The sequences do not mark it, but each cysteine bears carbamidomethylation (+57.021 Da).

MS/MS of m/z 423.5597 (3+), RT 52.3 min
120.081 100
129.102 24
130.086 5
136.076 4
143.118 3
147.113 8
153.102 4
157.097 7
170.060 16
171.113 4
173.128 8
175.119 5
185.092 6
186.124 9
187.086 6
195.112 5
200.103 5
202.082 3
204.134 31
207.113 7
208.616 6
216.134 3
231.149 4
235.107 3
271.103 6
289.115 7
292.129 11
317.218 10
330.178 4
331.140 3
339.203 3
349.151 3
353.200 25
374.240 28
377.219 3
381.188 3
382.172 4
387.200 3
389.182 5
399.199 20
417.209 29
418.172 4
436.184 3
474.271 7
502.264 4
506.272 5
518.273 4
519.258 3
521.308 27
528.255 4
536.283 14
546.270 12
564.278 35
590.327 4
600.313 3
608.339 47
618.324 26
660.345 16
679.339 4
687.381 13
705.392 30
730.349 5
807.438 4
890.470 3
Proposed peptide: KSGGSFPSFGLGK, 0.99
Modifications: none
Chemical formula: C58H89N15O17
Intensity explained: 77%
Backbone bonds with an ion: 10 of 12
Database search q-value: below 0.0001
Organism: Pisum sativum
Stretches of unproven order: K1-S2
Fragment matches: 147.113 [y1], 204.134 [y2], 317.218 [y3], 374.240 [y4], 521.308 [y5], 608.339 [y6], 705.392 [y7], 353.200 [y7++], 216.134 [b2], 330.178 [b4], 417.209 [b5], 564.278 [b6], 129.102 [y1-H2O], 130.086 [y1-NH3], 186.124 [y2-H2O], 590.327 [y6-H2O], 687.381 [y7-H2O], 399.199 [b5-H2O], 200.103 [b5-H2O++], 546.270 [b6-H2O], 730.349 [b8-H2O], 536.283 [a6], 143.118 [int(GL-CO)], 157.097 [int(PS-CO)], 171.113 [int(GL)], 185.092 [int(PS)], 202.082 [int(SGG)], 207.113 [int(SF-CO)], 235.107 [int(SF)], 289.115 [int(SGGS)], 292.129 [int(GSF)], 349.151 [int(GGSF)], 389.182 [int(GSFP)], 502.264 [int(PSFGL)], 120.081 [imm(F)]

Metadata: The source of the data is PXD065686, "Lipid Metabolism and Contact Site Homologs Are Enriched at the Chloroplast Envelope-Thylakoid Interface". The sample analysed here came from Lathyrus oleraceus. Sample conditions: material: chloroplast membrane fraction; extract: sucrose gradient membrane fraction, in-gel tryptic digest. enzyme=trypsin. Spectrometer: Orbitrap Eclipse.